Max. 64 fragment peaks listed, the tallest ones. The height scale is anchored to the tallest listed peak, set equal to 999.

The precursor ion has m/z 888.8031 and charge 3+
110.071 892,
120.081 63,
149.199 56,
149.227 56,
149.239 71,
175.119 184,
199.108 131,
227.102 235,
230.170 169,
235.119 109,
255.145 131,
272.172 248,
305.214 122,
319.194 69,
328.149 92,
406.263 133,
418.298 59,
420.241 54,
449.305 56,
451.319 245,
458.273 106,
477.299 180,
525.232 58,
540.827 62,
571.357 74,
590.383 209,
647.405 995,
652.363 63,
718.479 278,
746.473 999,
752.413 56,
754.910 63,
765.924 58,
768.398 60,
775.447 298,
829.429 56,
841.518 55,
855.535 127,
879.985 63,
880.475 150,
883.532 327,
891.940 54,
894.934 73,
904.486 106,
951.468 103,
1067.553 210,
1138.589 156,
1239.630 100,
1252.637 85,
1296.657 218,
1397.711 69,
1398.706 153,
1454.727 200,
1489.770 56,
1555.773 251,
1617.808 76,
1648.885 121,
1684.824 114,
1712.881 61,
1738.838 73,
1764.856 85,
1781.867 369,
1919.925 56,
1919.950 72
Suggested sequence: (tmtpro)-TALGVHPETGTGTAYEGFLSVPR
Probability: 99%
Other possibilities: n/a
Mods: a TMTpro tag on the N-terminus; Calculated mass: 2663.3880 Da; Precursor error: -0.2 ppm; Protein match: Serine/threonine-protein kinase MRCK gamma (Cdc42bpg, Q80UW5); Taxon: Mus musculus; Observed mass: 2663.387 Da; Residues the ladder does not order: G17-F18, S20-V21
Annotation:
  110.071 immonium H
  120.081 immonium F
  175.119 y1
  199.108 internal-PE-CO
  227.102 internal-PE
  235.119 internal-HP
  255.145 y2-NH3
  272.172 y2
  305.214 intact tag
  328.149 internal-PET
  406.263 b1
  449.305 a2
  458.273 y4
  477.299 b2
  571.357 y5
  590.383 b3
  647.405 b4
  718.479 a5
  746.473 b5
  754.910 b13-H2O++
  775.447 y7
  855.535 a6
  883.532 b6
  904.486 y8
  1067.553 y9
  1138.589 y10
  1239.630 y11
  1296.657 y12
  1397.711 y13
  1454.727 y14
  1555.773 y15
  1684.824 y16
  1764.856 y17-NH3
  1781.867 y17

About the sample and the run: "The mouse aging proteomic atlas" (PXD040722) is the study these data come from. This one is from Mus musculus. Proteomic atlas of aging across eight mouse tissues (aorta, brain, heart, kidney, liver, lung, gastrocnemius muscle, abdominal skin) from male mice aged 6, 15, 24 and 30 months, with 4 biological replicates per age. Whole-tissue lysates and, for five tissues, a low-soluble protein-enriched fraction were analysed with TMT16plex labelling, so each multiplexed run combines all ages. Sample conditions: strain: C57BL/6J; genotype: wild type; mixed in run: ages 6, 15, 24 and 30 months. The proteins were cleaved with trypsin. Data acquired on Orbitrap Fusion Lumos.